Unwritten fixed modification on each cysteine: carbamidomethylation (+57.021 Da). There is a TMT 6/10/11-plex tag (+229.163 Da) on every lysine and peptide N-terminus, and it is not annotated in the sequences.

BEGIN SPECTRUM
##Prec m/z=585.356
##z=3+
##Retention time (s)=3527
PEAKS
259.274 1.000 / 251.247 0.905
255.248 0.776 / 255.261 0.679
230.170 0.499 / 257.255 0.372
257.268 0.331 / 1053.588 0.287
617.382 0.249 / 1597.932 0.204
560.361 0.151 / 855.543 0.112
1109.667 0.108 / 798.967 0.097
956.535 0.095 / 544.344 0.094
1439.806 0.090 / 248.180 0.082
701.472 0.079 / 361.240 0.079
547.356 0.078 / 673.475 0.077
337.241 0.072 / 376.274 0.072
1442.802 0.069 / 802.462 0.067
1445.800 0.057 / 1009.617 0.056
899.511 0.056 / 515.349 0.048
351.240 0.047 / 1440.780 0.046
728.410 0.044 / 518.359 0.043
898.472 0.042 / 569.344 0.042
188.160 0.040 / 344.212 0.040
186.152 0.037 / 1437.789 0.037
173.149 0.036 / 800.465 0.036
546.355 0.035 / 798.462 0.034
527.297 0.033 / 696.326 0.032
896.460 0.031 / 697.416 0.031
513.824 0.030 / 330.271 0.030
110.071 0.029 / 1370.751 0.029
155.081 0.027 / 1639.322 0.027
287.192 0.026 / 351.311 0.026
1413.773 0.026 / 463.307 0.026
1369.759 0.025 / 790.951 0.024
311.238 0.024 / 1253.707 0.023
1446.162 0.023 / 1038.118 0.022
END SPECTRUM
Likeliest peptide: GGKPGPGQGPSK
Estimated confidence: 0.90
Modifications: only the fixed ones
Elemental formula: C69[13C]12H135N18[15N]3O21
Calculated mass: 1753.0455 Da
Share of listed intensity explained: 26%
Bond coverage: 11 of 11
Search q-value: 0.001
Protein match: Uncharacterized protein (MGAL_10B055462, A0A8B6GZE3)
Protein positions: 331-342
Specificity: one end was not made by the enzyme
Residues the ladder does not order: none
Assigned peaks:
376.274,y1
463.307,y2
560.361,y3
617.382,y4
802.462,y6
899.511,y7
956.535,y8
1053.588,y9
527.297,y9++
287.192,b1
344.212,b2
701.472,b3
351.240,b3++
855.543,b5
1009.617,b7
569.344,b8++
728.410,y5-NH3
697.416,y10-NH3++
673.475,a3
230.170,tag ion

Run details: Sampled organism(s): Mytilus galloprovincialis. The enzyme used for digestion was trypsin. The spectra were recorded on LTQ Orbitrap Elite.